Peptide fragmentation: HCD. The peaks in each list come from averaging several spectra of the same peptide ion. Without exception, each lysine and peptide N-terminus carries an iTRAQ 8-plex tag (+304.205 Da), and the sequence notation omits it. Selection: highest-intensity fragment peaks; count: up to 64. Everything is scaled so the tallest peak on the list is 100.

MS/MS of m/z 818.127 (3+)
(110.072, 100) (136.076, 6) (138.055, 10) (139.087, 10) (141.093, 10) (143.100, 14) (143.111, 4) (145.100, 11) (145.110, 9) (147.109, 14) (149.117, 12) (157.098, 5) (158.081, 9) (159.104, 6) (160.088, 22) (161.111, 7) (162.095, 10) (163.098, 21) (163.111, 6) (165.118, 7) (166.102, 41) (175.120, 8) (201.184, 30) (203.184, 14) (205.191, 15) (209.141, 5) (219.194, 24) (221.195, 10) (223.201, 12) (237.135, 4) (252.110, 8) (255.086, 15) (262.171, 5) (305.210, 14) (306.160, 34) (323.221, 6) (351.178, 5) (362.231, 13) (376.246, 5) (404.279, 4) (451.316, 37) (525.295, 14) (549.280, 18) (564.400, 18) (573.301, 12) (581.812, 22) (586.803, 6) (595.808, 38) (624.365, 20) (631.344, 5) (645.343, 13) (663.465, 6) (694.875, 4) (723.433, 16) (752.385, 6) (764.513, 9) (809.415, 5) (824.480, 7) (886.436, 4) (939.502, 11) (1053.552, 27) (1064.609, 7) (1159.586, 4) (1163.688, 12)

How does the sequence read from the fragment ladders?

The precursor at m/z 818.127, charge 3+, has a neutral mass of 2451.359 Da.

y-ion series, C-terminus onward, starting at 19.018 (water plus a proton):
y1 451.316: +432.298 = K(+304.21)
y2 564.400: +113.084 = L/I
y3 663.465: +99.065 = V
y4 764.513: +101.048 = T
y ion 1064.609: +300.096 = an unresolved gap
y ion 1163.688: +99.079 = V
The last y ion falls 1288.68 short of MH+, which corresponds to an unresolved gap

b ions read from the N-terminal end; the starting point is a proton (1.007):
b1 362.231: +361.224 = G with the terminal +304.21
b2 525.295: +163.064 = Y
b3 624.365: +99.070 = V
b4 723.433: +99.068 = V
b5 824.480: +101.047 = T
b6 939.502: +115.022 = tentatively D
b7 1053.552: +114.050 = N

Joining the ladders at b 1053.552 and y 1163.688: 236.13 = a gap that may be H + V (this step gives no order)

From these steps alone: GYVVT{115.022}N{236.13}V{300.096}TVLK. L stands for leucine or isoleucine, which have the same mass.

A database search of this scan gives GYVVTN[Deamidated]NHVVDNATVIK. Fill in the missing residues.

The gap of 115.022 is N[Deamidated], calculated 115.027.
The gap of 236.13 is HV, calculated 236.127.
The gap of 300.096 is DNA, calculated 300.107.
Calculated mass 2451.358 Da; observed 2451.359 Da.

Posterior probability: 0.90
Alternative assignments: GYVVTNN[Deamidated]HVVDNATVIK, probability 0.10
Annotation (top candidate): H immonium (110.072) | Y immonium (136.076) | HV-CO internal (209.141) | HV internal (237.135) | NH internal (252.110) | intact tag (305.210) | NHV internal (351.178) | b1 (362.231) | y1 (451.316) | b2 (525.295) | y2 (564.400) | b8-H2O++ (586.803) | b8++ (595.808) | b3 (624.365) | b9++ (645.343) | y3 (663.465) | b10++ (694.875) | b4 (723.433) | b11++ (752.385) | y4 (764.513) | b12++ (809.415) | b5 (824.480) | b14-H2O++ (886.436) | b6 (939.502) | b7 (1053.552) | y7 (1064.609) | y8 (1163.688)